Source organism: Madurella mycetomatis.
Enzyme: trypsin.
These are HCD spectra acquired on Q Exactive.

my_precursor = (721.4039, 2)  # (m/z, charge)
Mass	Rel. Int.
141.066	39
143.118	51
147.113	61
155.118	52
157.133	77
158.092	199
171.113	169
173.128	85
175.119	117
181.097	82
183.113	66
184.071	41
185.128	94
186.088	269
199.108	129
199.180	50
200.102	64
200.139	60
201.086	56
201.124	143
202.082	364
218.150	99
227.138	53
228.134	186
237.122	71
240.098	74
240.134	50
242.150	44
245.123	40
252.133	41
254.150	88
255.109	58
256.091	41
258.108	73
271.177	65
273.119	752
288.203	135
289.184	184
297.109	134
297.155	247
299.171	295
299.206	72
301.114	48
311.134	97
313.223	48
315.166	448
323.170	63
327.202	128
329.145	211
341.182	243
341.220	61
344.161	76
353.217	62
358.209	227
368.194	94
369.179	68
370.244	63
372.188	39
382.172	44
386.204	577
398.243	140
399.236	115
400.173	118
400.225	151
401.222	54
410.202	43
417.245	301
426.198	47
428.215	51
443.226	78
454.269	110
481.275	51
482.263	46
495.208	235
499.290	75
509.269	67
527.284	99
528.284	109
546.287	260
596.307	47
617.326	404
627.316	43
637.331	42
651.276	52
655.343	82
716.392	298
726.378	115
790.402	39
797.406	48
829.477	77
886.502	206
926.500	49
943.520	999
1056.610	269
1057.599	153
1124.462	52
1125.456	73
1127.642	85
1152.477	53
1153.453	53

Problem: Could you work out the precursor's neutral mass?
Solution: It is 1440.793 Da, since (m/z − 1.00728) × 2 gives that value.

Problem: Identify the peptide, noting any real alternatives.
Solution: ISNAIGGLVAEQAAK (very strong, 99%)

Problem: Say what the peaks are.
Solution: internal-IG-CO at 143.118, y1 at 147.113, internal-AI-CO at 157.133, internal-NA-CO at 158.092, internal-IG at 171.113, a2 at 173.128, b2-H2O at 183.113, internal-SN-H2O at 184.071, internal-AI at 185.128, internal-NA at 186.088, internal-QA at 200.102, y2-H2O at 200.139, internal-AE at 201.086, b2 at 201.124, internal-SN at 202.082, y2 at 218.150, internal-IGG at 228.134, internal-EQ-H2O at 240.098, internal-AIG at 242.150, internal-SNA-H2O at 255.109, internal-EQ at 258.108, y3-H2O at 271.177, internal-SNA at 273.119, y3 at 289.184, b3-H2O at 297.155, internal-NAI at 299.171, internal-AEQ-H2O at 311.134, b3 at 315.166, internal-GGLV at 327.202, internal-AEQ at 329.145, internal-IGGL at 341.220, a4 at 358.209, b4-H2O at 368.194, b4-NH3 at 369.179, b4 at 386.204, y4-H2O at 399.236, y4 at 417.245, internal-VAEQ at 428.215, b5-H2O at 481.275, b5-NH3 at 482.263, b5 at 499.290, y5 at 546.287, b7-NH3 at 596.307, y6 at 617.326, y7 at 716.392, y8 at 829.477, y9 at 886.502, y10-NH3 at 926.500, y10 at 943.520, y11 at 1056.610, y12 at 1127.642

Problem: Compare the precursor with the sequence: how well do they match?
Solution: Theoretical m/z 721.4041; mass error -0.3 ppm.

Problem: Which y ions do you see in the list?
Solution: y1, y2, y3, y4, y5, y6, y7, y8, y9, y10, y11 and y12.

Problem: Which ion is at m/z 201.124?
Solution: That's b2 at m/z 201.124, in other words the first 2 residues (IS), charge 1+.

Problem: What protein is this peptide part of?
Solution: Adenylyl cyclase-associated protein (MMYC01_200102, A0A150ASL5), residues 94 to 108.